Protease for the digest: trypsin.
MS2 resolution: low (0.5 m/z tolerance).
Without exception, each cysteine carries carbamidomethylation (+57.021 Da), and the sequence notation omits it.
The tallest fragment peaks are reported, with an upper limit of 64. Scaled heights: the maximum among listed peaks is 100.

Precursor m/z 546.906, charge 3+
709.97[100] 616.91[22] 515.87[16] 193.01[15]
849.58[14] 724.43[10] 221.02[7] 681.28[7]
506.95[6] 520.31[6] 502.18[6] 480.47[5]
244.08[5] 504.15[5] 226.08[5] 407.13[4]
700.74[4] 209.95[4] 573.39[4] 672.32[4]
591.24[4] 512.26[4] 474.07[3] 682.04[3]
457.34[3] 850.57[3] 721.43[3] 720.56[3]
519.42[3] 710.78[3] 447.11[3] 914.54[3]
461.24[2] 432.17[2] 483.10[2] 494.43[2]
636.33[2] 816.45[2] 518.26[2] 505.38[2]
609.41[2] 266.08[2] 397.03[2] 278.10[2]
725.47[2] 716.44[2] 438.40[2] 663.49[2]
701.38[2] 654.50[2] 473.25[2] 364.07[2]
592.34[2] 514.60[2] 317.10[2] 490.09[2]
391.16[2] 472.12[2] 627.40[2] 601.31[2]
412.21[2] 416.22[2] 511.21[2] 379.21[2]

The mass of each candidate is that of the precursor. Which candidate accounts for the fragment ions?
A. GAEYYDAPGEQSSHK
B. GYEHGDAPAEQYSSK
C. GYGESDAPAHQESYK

Result: C, GYGESDAPAHQESYK. Matched b and y ions: 1 for A, 5 for B and 14 for C.

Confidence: 99%
Assigned peaks:
m/z 480.47: y8++
m/z 515.87: y9++
m/z 573.39: y10++
m/z 616.91: y11++
m/z 681.28: y12++
m/z 709.97: y13++
m/z 221.02: b2
m/z 278.10: b3
m/z 407.13: b4
m/z 609.41: b6
m/z 636.33: y5-H2O
m/z 591.24: b6-H2O
m/z 193.01: a2
m/z 592.34: b6-H2O iso1